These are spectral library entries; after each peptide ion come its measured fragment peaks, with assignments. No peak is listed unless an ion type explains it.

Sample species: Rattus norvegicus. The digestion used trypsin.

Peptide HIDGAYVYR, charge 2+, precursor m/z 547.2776
86.097 : 1133 Imm-L/I;
110.072 : 10000 Imm-H;
136.076 : 1425 Imm-Y;
158.093 : 334 y1-NH3;
175.120 : 1611 y1;
223.156 : 6406 a2;
244.092 : 928 internal DGA;
251.150 : 1532 b2;
292.128 : 362 internal GAY;
321.154 : 260 y2-NH3;
348.167 : 313 b3-H2O;
407.154 : 846 internal DGAY;
728.370 : 6284 y6;
843.402 : 6816 y7;
956.485 : 2197 y8
Conf.: 0.98

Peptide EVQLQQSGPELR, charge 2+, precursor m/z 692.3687
101.071 : 6964 Imm-Q;
175.119 : 3999 y1;
201.123 : 4605 a2;
288.203 : 4827 y2;
339.166 : 5854 b3-H2O;
357.174 : 5260 b3;
658.350 : 10000 y6;
786.408 : 6544 y7;
914.476 : 7272 y8
Conf.: 0.99